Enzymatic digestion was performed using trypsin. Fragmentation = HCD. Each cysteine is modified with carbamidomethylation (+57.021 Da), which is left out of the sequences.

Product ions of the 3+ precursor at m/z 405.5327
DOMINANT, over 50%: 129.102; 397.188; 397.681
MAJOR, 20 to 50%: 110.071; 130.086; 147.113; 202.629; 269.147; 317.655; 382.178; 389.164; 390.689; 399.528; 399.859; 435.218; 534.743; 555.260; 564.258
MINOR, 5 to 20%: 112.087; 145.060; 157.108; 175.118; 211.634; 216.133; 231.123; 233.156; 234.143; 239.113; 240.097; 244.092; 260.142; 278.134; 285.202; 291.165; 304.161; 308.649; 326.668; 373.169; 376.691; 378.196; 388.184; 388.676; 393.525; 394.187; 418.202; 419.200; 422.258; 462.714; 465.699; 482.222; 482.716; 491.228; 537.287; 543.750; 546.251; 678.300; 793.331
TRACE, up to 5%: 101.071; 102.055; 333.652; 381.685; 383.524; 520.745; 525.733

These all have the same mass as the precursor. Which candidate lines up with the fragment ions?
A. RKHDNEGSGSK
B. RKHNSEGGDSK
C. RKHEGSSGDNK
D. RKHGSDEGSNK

A, i.e. RKHDNEGSGSK.

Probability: 0.99
Peak identities:
- Imm-E, 102.06
- Imm-H, 110.07
- Imm-R-NH3, 112.09
- y1-H2O, 129.10
- y1-NH3, 130.09
- int(GS), 145.06
- y1, 147.11
- b3-H2O 2+, 202.63
- b3 2+, 211.63
- y2-H2O, 216.13
- y2, 234.14
- int(NE), 244.09
- b4-H2O 2+, 260.14
- b4 2+, 269.15
- b2, 285.20
- y3, 291.17
- b5-NH3 2+, 317.66
- y4, 378.20
- b6-H2O 2+, 381.69
- b6-NH3 2+, 382.18
- b6 2+, 390.69
- parent-H2O 3+, 399.53
- parent-NH3 3+, 399.86
- b7 2+, 419.20
- b3, 422.26
- y5, 435.22
- b8 2+, 462.71
- y9 2+, 465.70
- b9-H2O 2+, 482.22
- b9-NH3 2+, 482.72
- b9 2+, 491.23
- y10-H2O 2+, 520.75
- b10-H2O 2+, 525.73
- b10 2+, 534.74
- b4, 537.29
- y6-H2O, 546.25
- y6, 564.26
- y7, 678.30
- y8, 793.33